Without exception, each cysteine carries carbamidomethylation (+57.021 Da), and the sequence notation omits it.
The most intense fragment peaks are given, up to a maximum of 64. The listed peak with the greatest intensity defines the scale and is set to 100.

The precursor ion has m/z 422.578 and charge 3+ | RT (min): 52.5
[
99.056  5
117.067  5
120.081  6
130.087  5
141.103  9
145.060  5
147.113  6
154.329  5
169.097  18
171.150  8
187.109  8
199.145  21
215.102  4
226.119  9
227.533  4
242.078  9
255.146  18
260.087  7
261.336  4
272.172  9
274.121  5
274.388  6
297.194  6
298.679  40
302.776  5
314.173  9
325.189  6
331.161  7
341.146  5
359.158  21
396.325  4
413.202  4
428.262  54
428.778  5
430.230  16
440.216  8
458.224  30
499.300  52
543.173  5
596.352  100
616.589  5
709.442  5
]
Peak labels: {"y2 +PR": 272.172, "y4 +GV": 428.262, "y5 +A": 499.300, "y6 +P": 596.352, "y6 2+": 298.679, "y7 +I": 709.442, "b2 +GS": 145.060, "b3 +D": 260.087, "b4 +V": 359.158, "b5 +V": 458.224, "y2-NH3": 255.146, "b3-H2O": 242.078, "b4-H2O": 341.146, "b5-H2O": 440.216, "a2": 117.067, "a4": 331.161, "a5": 430.230, "internal PA-CO": 141.103, "internal PA": 169.097, "internal VV-CO": 171.150, "internal DV-CO": 187.109, "internal VV": 199.145, "internal DV": 215.102, "internal PAG": 226.119, "internal DVV": 314.173, "internal PAGV": 325.189}
Candidate: GSDVVVIPAGVPR
Estimated confidence: high
Molecular formula: C56H96N16O17 | Theoretical neutral mass: 1264.7139 Da | Intensity explained: 86% | Bond coverage: 9 of 12 | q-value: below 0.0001 | Organism: Drosophila melanogaster | Precursor neutral mass: 1264.712 Da

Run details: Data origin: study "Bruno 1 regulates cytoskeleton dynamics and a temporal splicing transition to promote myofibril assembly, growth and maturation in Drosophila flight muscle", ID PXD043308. organism=Drosophila melanogaster. Experimental condition: material: flight muscle. Digestion: trypsin. Tandem mass spectra were obtained on Q Exactive HF by means of HCD fragmentation.